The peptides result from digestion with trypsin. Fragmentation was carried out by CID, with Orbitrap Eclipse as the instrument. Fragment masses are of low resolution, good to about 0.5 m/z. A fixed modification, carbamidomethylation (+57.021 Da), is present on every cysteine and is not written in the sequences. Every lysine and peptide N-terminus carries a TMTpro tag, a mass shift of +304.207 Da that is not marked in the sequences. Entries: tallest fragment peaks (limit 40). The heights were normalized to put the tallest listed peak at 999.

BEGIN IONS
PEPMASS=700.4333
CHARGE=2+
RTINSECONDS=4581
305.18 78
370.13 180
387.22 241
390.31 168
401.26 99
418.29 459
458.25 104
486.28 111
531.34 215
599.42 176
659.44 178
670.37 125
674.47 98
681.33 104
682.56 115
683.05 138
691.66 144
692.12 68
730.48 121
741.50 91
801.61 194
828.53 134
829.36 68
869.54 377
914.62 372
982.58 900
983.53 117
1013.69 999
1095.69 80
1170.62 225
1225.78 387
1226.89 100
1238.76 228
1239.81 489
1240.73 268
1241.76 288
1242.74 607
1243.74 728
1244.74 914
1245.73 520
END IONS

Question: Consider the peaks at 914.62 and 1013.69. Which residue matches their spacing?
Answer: Observed difference: 99.07. Matching residue: valine (V). Residue mass: 99.07.

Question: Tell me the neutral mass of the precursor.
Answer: Evaluating 2 × (m/z − 1.00728) gives 1398.852 Da.

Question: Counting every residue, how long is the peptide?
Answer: It contains 10 residues.

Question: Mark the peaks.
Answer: 387.22: y3, 486.28: y4, 599.42: y5, 670.37: y6, 741.50: y7, 869.54: y8, 982.58: y9, 418.29: b1, 531.34: b2, 659.44: b3, 730.48: b4, 801.61: b5, 914.62: b6, 1013.69: b7, 1225.78: b9, 370.13: y3-NH3, 390.31: a1, 691.66: parent-H2O²⁺, 983.53: y9 isotope, 1226.89: b9 isotope

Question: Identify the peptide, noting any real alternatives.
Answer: IIQAALVPDR
Reliability: 99%
Lower-ranked matches: none

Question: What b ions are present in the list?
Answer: b1, b2, b3, b4, b5, b6, b7 and b9.

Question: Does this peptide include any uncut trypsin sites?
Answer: There are none.